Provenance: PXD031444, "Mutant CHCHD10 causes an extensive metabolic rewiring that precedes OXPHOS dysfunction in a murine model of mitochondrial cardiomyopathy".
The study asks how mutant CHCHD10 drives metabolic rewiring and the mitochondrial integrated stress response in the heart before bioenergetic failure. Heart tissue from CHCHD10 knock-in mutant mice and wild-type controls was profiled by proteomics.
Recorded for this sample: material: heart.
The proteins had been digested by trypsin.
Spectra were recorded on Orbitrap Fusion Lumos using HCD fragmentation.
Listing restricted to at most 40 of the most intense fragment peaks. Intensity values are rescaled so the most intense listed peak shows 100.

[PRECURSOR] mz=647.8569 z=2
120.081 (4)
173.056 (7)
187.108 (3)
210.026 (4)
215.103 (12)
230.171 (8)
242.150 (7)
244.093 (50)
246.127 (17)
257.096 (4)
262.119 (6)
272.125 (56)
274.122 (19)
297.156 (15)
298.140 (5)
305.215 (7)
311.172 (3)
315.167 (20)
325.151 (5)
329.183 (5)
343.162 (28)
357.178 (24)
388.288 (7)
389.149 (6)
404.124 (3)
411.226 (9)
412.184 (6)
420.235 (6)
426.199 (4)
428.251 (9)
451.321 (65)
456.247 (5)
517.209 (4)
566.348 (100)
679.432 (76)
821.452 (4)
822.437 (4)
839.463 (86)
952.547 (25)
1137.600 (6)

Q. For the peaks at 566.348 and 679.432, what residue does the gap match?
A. Peak-to-peak difference 113.084; matches leucine or isoleucine (L/I), residue mass 113.084.

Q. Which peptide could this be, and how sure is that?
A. VDGALC(cam)LDK(tmtpro)
Confidence: almost certain, 99%
Runners-up: nothing close

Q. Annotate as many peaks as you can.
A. {"int(DG)": 173.056, "a2": 187.108, "b2": 215.103, "int(GAL)": 242.150, "int(DGA)": 244.093, "int(LC(cam)-CO)": 246.127, "b3": 272.125, "int(LC(cam))": 274.122, "cleaved tag": 305.215, "a4": 315.167, "b4-H2O": 325.151, "b4": 343.162, "int(DGAL)": 357.178, "int(C(cam)LD)": 389.149, "y4-H2O++": 411.226, "y4++": 420.235, "a5": 428.251, "y1": 451.321, "b5": 456.247, "y2": 566.348, "y3": 679.432, "y4-H2O": 821.452, "y4-NH3": 822.437, "y4": 839.463, "y5": 952.547}